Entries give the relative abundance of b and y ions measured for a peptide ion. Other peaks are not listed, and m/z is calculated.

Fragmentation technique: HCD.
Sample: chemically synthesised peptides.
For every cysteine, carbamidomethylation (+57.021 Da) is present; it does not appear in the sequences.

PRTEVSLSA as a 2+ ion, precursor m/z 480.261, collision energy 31
177.087   84 <y2>, 242.629   3 <b4++>, 254.161   6 <b2>, 290.171   3 <y3>,
292.164   5 <b5++>, 335.680   15 <b6++>, 392.222   2 <b7++>, 435.738   6 <b8++>,
484.251   25 <b4>, 583.320   28 <b5>, 670.352   100 <b6>, 783.436   76 <b7>,
870.468   9 <b8>

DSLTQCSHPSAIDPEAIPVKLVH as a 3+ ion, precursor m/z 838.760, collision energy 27
156.077   67 <y1>, 203.066   4 <b2>, 255.145   9 <y2>, 316.150   9 <b3>,
346.726   27 <y6++>, 403.268   4 <y7++>, 417.198   9 <b4>, 496.324   4 <y4>,
551.835   64 <y10++>, 609.348   11 <y11++>, 692.445   100 <y6>, 706.809   13 <b13++>,
755.336   4 <b14++>, 793.451   13 <y15++>, 805.529   11 <y7>, 819.857   11 <b15++>,
855.375   18 <b16++>, 876.567   11 <y8>, 911.917   4 <b17++>, 929.378   9 <b8>,
985.512   7 <y18++>, 1049.541   7 <y19++>, 1100.065   18 <y20++>, 1102.662   16 <y10>,
1130.568   7 <b21++>, 1180.102   11 <b22++>, 1297.584   11 <b12>, 1412.611   13 <b13>

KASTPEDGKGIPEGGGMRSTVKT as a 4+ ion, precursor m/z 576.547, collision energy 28
120.066   38 <y1>, 200.139   4 <b2>, 248.160   12 <y2>, 388.219   10 <b4>,
407.208   10 <y12+++>, 457.733   4 <b9++>, 486.243   8 <b10++>, 497.261   15 <y10++>,
525.615   42 <y16+++>, 542.785   31 <b11++>, 561.782   4 <y11++>, 563.958   10 <y17+++>,
610.309   100 <y12++>, 614.314   8 <b6>, 639.323   31 <y19+++>, 652.986   50 <b20+++>,
655.833   6 <b13++>, 673.005   8 <y20+++>, 686.009   90 <b21+++>, 695.361   25 <y14++>,
702.016   17 <y21+++>, 725.695   42 <y22+++>, 728.707   46 <b22+++>, 729.341   46 <b7>,
786.363   8 <b8>, 914.458   6 <b9>, 958.481   8 <y19++>